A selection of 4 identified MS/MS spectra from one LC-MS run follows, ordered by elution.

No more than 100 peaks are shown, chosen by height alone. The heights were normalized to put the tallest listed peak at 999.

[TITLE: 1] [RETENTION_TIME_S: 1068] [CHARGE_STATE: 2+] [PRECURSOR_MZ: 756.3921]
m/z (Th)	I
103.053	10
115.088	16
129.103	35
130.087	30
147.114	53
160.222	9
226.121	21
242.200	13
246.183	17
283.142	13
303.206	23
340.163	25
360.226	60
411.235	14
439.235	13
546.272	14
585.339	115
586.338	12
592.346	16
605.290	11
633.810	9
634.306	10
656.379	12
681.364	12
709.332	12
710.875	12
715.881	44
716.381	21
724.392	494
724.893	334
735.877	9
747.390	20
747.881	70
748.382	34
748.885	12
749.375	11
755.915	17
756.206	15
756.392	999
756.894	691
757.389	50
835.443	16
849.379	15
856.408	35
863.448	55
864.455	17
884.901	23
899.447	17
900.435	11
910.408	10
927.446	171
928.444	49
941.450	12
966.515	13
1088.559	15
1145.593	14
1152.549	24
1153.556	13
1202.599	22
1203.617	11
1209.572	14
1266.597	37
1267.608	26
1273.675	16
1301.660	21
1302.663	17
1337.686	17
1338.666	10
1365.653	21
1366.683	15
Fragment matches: 756.39 p^2, 756.89 p^2 13C, 724.39 p-CH4SO^2, 724.89 p-CH4SO^2 13C, 927.45 b7, 585.34 y6, 747.88 p-NH3^2, 360.23 y4, 863.45 b7-CH4SO, 147.11 y1, 757.39 p^2 13C2, 928.44 b7 13C, 1266.60 b11, 856.41 b6, 129.10 y1-H2O, 748.38 p-NH3^2 13C, 130.09 y1-NH3, 1267.61 b11 13C, 340.16 int PQGG, 1152.55 b9, 303.21 y3, 1202.60 b11-CH4SO, 1365.65 b12, 226.12 int PQ, 747.39 p-H2O^2, 1337.69 y12-H2O, 899.45 a7, 864.46 b7-CH4SO 13C, 246.18 y2, 1088.56 b9-CH4SO, 546.27 b4, 1209.57 b10, 283.14 int PQG, 966.52 y9, 1153.56 b9 13C, 439.24 int PQGGV, 242.20 a2, 709.33 b5, 748.89 p-NH3^2 13C2, 586.34 y6 13C, 656.38 y7, 605.29 b10^2, 1338.67 y12-NH3, 634.31 b11^2 13C, 910.41 b7-NH3, 633.81 b11^2
Leading candidate: RIM[Oxidation]EYFAPQGGVK (confidence 99%)

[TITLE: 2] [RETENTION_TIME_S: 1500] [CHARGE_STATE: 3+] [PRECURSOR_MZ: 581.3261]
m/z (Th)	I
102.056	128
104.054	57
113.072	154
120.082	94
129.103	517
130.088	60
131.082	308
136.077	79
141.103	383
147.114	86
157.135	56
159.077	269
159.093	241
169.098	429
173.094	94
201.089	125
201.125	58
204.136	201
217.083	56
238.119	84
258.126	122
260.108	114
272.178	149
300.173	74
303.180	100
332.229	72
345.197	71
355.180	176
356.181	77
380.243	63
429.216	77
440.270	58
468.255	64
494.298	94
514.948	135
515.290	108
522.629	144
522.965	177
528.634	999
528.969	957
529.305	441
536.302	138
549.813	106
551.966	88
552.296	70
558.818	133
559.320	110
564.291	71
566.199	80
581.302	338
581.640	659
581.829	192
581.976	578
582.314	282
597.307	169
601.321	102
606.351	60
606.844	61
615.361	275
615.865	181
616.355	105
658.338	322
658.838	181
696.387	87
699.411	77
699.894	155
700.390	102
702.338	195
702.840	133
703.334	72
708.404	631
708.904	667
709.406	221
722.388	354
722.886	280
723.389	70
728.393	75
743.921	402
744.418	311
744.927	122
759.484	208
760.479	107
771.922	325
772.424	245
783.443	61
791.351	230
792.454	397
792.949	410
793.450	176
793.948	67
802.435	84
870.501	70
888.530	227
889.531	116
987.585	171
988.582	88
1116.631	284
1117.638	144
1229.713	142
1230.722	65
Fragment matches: 528.63 y14^3, 528.97 y14^3 13C, 708.90 y12^2 13C, 708.40 y12^2, 129.10 y1-H2O, 529.31 y14^3 13C2, 792.95 y14^2 13C, 743.92 y13^2, 792.45 y14^2, 744.42 y13^2 13C, 131.08 a2, 1116.63 y10, 615.36 y11^2, 159.08 b2, 159.09 imm W, 888.53 y8, 709.41 y12^2 13C2, 759.48 y7, 204.14 y2, 615.87 y11^2 13C, 355.18 int PAW, 793.45 y14^2 13C2, 987.59 y9, 597.31 int PAWLE, 699.89 y12-NH3^2, 1117.64 y10 13C, 1229.71 y11, 558.82 y10^2, 102.06 imm E, 889.53 y8 13C, 559.32 y10^2 13C, 549.81 y10-H2O^2, 700.39 y12-NH3^2 13C, 494.30 y9^2, 988.58 y9 13C, 147.11 y1, 238.12 b3-H2O, 429.22 int WLE, 356.18 int PAW 13C, 332.23 y3, 870.50 y8-H2O, 793.95 y14^2 13C3, 1230.72 y11 13C, 380.24 y7^2, 606.84 y11-NH3^2, 783.44 y14-H2O^2, 130.09 y1-NH3, 606.35 y11-H2O^2
Leading candidate: GTPAWLEVEGEKLKGK (confidence 99%)

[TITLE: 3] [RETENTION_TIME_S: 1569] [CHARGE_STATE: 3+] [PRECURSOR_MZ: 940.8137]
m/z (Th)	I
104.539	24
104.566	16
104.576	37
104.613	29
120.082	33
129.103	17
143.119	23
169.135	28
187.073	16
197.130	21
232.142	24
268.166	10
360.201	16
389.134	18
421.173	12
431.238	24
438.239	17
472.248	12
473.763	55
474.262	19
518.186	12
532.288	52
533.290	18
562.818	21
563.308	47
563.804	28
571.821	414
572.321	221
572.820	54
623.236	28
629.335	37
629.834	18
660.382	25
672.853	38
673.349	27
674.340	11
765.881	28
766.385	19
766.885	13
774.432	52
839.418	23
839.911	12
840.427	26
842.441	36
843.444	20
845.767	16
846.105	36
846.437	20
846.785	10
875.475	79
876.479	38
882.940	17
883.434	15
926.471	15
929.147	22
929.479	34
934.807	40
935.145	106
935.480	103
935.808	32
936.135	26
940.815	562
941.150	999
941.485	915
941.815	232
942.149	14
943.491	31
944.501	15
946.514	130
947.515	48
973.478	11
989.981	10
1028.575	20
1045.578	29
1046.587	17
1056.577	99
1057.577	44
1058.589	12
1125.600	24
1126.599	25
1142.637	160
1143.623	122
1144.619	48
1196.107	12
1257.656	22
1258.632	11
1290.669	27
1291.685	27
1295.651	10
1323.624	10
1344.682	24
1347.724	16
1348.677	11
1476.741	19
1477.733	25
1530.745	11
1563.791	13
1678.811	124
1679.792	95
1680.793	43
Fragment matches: 941.15 p^3 13C, 941.49 p^3 13C2, 940.82 p^3, 571.82 y11^2, 941.82 p^3 13C3, 572.32 y11^2 13C, 1142.64 y11, 946.51 y9, 1678.81 b16, 1143.62 b11, 935.15 p-NH3^3, 935.48 p-NH3^3 13C, 1056.58 b10, 875.48 y8, 473.76 y9^2, 572.82 y11^2 13C2, 774.43 y7, 532.29 y5, 947.52 y9 13C, 1144.62 b11 13C, 563.31 b11-H2O^2, 1057.58 b10 13C, 934.81 p-H2O^3, 876.48 y8 13C, 672.85 y13^2, 629.34 y12^2, 846.11 y24^3 13C, 842.44 b8, 120.08 imm F, 935.81 p-NH3^3 13C2, 943.49 b9, 1045.58 y10, 765.88 y15^2, 169.14 int PV-CO, 673.35 y13^2 13C, 1290.67 b12, 936.14 p-NH3^3 13C3, 1477.73 b14 13C, 660.38 y6, 1126.60 b11-NH3, 1125.60 b11-H2O, 431.24 y4, 1344.68 y13, 232.14 y2, 839.42 y16^2, 143.12 a2, 1257.66 y12, 197.13 int PV, 562.82 y11-H2O^2, 1028.58 a10, 846.44 y24^3 13C2, 843.44 b8 13C, 1476.74 b14, 766.39 y15^2 13C, 474.26 y9^2 13C, 629.83 y12^2 13C, 389.13 int GESD, 533.29 y5 13C, 882.94 y17^2, 438.24 y8^2, 1046.59 y10 13C, 1347.72 b13, 845.77 y24^3, 187.07 int DA, 360.20 y3, 926.47 b9-NH3, 944.50 b9 13C, 883.43 y17^2 13C, 1563.79 b15, 766.89 y15^2 13C2, 421.17 int SFGE, 1058.59 b10 13C2, 472.25 b9^2, 674.34 b13^2, 1530.75 y15, 973.48 b19^2, 268.17 int PVA, 989.98 y19^2
Leading candidate: GIDASRIETISFGESDPVATNKTAQGR (confidence 99%)

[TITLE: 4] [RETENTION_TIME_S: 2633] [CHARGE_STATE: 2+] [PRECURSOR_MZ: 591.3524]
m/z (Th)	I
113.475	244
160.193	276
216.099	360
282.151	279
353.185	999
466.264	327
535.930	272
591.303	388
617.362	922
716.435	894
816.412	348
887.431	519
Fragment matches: 353.19 b4, 617.36 y5, 716.44 y6, 466.26 b5
Leading candidate: [Gln->pyro-Glu]-QLGALVVTELR (confidence 90%)

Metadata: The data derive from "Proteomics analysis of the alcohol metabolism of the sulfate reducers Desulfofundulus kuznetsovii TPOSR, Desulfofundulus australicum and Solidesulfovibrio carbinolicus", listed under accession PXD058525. Mid-exponential cells pelleted, sonicated, reduced (DTT), urea-denatured, acrylamide-alkylated, protein aggregation capture on magnetic beads, on-bead trypsin digestion, C8 cleanup; label-free nLC-MS/MS on Orbitrap Exploris 480. Sample conditions: material: cells; genotype: wild type; treatment: electron donor: ethanol; dose: 20 mM; medium: sulfate basal medium with cobalt and vitamin B12; time: mid-exponential phase. Proteolysis: trypsin. Acquired on Orbitrap Exploris 480 with HCD.